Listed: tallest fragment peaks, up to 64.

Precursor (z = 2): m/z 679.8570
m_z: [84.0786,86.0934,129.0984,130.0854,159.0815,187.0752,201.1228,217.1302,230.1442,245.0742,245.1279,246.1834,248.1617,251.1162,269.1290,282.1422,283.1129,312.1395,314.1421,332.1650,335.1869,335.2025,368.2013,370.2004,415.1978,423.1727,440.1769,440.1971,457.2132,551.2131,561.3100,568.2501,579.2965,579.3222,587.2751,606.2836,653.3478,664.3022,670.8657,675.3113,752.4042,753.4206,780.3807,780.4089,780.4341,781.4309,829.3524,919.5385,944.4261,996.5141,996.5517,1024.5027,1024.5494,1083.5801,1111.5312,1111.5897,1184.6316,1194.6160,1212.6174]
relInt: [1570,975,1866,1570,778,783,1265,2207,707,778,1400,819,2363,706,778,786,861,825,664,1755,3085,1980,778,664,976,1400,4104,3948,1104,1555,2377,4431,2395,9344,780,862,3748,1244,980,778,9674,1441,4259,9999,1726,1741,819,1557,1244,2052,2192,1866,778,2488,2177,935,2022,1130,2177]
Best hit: (pyro)-QRGDQLVPFSTK
Match confidence: 99%
Chemical formula: C60H95N17O19; Monoisotopic mass: 1357.6990 Da; Backbone bonds with an ion: 6 of 11; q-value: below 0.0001; Source protein: Transmembrane protein 43 (TMEM43, Q9BTV4); Taxon: Homo sapiens; Stretches of unproven order: Q1-D4, L6-V7, P8-F9
Matched peaks:
b7	780.4089
y5	579.3222
b5	568.2501
b4	440.1971
y3	335.1869
y5-H2O	561.3100
y2	248.1617
b10	1111.5312
b11	1212.6174
b9	1024.5027
b6-H2O++	332.1650
y1-NH3	130.0854
y8	919.5385
b5-NH3	551.2131
b4-NH3	423.1727
b6-NH3	664.3022
b11-H2O	1194.6160
precursor-H2O++	670.8657
b2-NH3	251.1162

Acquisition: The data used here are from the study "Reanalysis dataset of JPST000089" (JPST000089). This one is from Homo sapiens. Sample conditions: strain: TIG-120; material: dermal fibroblast cells. Proteolytic enzyme: trypsin. Note that the instrument was TripleTOF 5600.